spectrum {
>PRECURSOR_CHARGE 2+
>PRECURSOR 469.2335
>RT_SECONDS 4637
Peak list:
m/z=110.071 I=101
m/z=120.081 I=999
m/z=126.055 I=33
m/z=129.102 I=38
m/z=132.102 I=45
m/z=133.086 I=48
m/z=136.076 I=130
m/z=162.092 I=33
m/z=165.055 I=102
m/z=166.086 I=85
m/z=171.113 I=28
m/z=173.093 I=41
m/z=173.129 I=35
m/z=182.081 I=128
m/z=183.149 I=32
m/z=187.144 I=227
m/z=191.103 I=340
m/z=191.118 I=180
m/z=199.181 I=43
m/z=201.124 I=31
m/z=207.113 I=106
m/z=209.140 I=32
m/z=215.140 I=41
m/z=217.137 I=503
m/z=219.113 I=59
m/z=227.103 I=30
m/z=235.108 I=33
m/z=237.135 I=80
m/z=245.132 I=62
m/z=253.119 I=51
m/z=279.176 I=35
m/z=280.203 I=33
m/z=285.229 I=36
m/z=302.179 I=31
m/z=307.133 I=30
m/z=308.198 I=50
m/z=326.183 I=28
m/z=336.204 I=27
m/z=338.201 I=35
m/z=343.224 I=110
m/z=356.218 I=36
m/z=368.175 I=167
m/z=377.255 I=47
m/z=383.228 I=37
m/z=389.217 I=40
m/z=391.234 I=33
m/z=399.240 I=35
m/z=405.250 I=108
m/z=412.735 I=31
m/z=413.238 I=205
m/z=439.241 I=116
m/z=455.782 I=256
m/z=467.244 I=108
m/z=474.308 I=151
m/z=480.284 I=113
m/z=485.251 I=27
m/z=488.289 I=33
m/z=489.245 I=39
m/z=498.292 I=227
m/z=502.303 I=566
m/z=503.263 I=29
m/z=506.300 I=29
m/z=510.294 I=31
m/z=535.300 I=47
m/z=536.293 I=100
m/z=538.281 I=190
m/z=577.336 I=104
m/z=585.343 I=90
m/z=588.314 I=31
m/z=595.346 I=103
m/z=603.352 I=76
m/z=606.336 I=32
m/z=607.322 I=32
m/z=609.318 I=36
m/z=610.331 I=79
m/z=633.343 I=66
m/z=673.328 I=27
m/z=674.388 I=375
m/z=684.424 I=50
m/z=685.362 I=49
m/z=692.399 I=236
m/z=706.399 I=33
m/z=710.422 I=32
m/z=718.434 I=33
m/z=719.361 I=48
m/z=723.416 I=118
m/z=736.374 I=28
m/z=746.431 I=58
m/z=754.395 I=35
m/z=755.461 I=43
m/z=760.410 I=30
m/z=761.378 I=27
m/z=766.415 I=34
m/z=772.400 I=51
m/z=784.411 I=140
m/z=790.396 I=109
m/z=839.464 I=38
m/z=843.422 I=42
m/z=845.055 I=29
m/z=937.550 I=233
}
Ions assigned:
182.081	y_1
253.119	y_2
489.245	y_4
588.314	y_5
719.361	y_6
790.396	y_7
219.113	b_2
235.108	y_2-H2O
191.118	a_2
336.204	internal VHV
368.175	internal MVH
467.244	internal MVHV
110.071	H immonium
120.081	F immonium
136.076	Y immonium
First choice: FAMVHVAY
Reliability: confident
Modifications: none | Monoisotopic mass: 936.4528 Da | Mass error: -0.3 ppm | Share of listed intensity explained: 23% | Cleavages seen: 6 of 7 | Source protein: Metalloreductase STEAP2 (STEAP2, Q8NFT2)
Probable co-eluting peptide: MLPPPPLTA, 2+, precursor 468.77. Ions: y_2 191.103, b_2 245.132, b_4 439.241, y_5 498.292, b_5 536.293, y_6 595.346, b_6 633.343, y_7 692.399, b_7 746.431

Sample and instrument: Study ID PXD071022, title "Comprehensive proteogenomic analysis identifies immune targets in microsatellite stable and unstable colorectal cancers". The sample under study is from Homo sapiens. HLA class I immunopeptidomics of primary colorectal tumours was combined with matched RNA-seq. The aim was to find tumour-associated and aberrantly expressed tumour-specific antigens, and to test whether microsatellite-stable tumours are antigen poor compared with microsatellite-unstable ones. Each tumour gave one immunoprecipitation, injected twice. The sample: material: primary tumor tissue (colon); clinical group: colorectal adenocarcinoma; extract: HLA class I peptides (W6/32 immunoprecipitation). Undigested sample; no protease applied. Instrument = Orbitrap Ascend.